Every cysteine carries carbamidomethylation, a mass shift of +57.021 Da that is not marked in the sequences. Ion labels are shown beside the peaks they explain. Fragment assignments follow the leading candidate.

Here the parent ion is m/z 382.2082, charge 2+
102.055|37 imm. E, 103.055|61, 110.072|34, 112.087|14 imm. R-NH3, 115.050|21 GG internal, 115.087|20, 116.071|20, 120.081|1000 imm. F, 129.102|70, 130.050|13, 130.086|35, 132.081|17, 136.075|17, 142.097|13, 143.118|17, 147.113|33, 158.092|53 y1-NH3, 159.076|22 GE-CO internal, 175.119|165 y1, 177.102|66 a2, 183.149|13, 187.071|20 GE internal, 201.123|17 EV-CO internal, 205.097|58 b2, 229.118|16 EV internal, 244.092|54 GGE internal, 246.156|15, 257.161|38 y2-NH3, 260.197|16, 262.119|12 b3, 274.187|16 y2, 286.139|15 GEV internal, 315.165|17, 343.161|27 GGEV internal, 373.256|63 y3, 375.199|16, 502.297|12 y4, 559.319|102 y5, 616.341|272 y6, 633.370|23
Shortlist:
- FGGEVVR (confidence 99%)
Mods: none
Chemical formula: C34H54N10O10
Monoisotopic mass: 762.4024 Da
Explained intensity: 82%
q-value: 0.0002
Protein match: Large ribosomal subunit protein bL27 (rpmA, Q9Z3H6)
Location: 26-32
Species: Synechococcus elongatus
Observed mass: 762.402 Da

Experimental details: Sample from Synechococcus elongatus PCC 7942 = FACHB-805. Sample conditions: strain: PCC 7942; material: isolated thylakoid membranes; genotype: wild type; medium: BG11; treatment: growth light (40 µmol photons m-2 s-1); time: 14 days. Proteolysis: trypsin. Mass spectrometer used: Q Exactive.